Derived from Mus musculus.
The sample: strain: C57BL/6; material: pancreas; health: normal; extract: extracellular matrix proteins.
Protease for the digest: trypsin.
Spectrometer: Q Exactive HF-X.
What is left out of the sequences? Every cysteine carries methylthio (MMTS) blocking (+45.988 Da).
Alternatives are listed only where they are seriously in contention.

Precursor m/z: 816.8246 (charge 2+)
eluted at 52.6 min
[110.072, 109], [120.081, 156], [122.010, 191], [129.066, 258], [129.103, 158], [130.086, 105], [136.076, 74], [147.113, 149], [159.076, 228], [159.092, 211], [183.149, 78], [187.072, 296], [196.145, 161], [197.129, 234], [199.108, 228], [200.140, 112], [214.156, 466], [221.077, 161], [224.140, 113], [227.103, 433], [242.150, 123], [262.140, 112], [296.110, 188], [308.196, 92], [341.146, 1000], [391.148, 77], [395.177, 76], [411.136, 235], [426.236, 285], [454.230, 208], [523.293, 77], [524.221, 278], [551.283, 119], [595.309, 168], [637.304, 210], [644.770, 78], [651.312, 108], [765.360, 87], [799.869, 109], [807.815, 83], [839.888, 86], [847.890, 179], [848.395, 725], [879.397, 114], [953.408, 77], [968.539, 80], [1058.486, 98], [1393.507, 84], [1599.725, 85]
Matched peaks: 147.113: y1 +K; 262.140: y2 +D; 411.136: y3 +C; 524.221: y4 +L; 637.304: y5 +I; 765.360: y7 +GA; 242.150: b2 +QI; 391.148: b3 +C; 129.103: y1-H2O; 130.086: y1-NH3; 224.140: b2-H2O; 214.156: a2; 807.815: parent-H2O^2
Best hit: QICVCDNGAILCDK
Est. probability: 99%
Alternatives: nothing close
Precursor error: +2.3 ppm | Bonds covered: 8 of 13 | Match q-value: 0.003 | Protein's organism: Mus musculus | Observed mass: 1631.635 Da